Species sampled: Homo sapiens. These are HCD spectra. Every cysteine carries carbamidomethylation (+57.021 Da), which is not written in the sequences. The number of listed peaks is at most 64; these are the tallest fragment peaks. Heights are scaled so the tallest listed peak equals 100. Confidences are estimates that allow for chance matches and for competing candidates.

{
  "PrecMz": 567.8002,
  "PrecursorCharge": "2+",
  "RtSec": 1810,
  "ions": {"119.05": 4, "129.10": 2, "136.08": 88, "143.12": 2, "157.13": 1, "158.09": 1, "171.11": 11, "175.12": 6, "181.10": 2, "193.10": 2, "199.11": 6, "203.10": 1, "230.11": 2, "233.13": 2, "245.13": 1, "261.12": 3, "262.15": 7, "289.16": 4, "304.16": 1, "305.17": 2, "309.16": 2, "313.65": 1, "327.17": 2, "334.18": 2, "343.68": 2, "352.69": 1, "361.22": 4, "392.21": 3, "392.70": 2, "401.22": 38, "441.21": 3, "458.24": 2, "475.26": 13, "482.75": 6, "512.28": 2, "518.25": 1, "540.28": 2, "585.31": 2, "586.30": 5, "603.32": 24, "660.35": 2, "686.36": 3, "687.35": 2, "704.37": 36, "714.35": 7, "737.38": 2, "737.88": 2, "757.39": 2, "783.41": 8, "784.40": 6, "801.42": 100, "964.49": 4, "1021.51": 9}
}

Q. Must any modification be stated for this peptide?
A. No reportable modification.

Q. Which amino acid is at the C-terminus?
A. Arginine, symbol R.

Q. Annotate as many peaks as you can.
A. y1 (175.12), y2 (262.15), y3 (361.22), y4 (475.26), y5 (603.32), y6 (704.37), y6^2 (352.69), y7 (801.42), y7^2 (401.22), y8 (964.49), y8^2 (482.75), y9 (1021.51), b2 (171.11), b3 (334.18), y1-NH3 (158.09), y2-NH3 (245.13), y4-NH3 (458.24), y5-H2O (585.31), y5-NH3 (586.30), y6-H2O (686.36), y6-H2O^2 (343.68), y7-H2O (783.41), y7-NH3 (784.40), y7-H2O^2 (392.21), y7-NH3^2 (392.70), a2 (143.12), int(PT-H2O) (181.10), int(PT) (199.11), int(TQ) (230.11), int(YP-CO) (233.13), int(YP) (261.12), int(PTQ-H2O) (309.16), int(PTQ) (327.17), int(PTQN) (441.21), int(PTQNV) (540.28), immonium Y (136.08)

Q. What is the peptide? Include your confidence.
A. LGYPTQNVSR
Probability correct: 0.99
Other contenders: -

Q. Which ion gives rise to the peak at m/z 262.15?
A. The ion y2 accounts for m/z 262.15: the last 2 residues (SR), charge 1+.